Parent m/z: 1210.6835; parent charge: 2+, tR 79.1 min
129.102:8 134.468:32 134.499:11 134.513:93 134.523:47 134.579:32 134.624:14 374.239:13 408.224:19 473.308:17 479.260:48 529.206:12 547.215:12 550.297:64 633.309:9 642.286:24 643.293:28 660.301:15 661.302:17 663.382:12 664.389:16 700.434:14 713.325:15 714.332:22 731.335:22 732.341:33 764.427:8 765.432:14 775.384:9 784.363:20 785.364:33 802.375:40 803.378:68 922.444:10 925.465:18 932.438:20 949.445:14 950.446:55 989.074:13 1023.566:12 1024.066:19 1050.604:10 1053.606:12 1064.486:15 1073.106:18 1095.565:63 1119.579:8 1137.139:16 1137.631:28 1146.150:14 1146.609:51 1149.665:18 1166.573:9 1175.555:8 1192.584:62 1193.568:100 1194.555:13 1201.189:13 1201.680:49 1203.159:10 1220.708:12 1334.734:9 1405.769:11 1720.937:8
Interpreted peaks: y1-H2O (129.102) | y3 (374.239) | y4 (473.308) | y7 (700.434) | y19 2+ (989.074) | b20 2+ (1023.566) | b20 2+ isotope (1024.066) | b9 (1050.604) | y20 2+ (1053.606) | b21 2+ (1073.106) | b22 2+ (1137.139) | b22 2+ isotope (1137.631) | b10 (1149.665) | precursor-H2O 2+ (1201.189) | precursor-NH3 2+ (1201.680) | b11 (1220.708) | b12 (1334.734) | b13 (1405.769)
First choice: AIEEPLRQIVANAGKEGAVVVQK at M+1 (90%)
PTMs: none | Explained intensity: 19% | Backbone bonds with an ion: 12 of 22 | Precursor neutral mass: 2419.352 Da (M+1 peak) | Residues the ladder does not order: A1-E3, P5-I9, G14-E16, G17-V19

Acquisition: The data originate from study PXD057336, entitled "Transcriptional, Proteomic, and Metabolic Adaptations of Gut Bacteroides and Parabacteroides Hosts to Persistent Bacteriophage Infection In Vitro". Peptides were produced with trypsin as the protease. These are HCD spectra acquired on Orbitrap Exploris 480.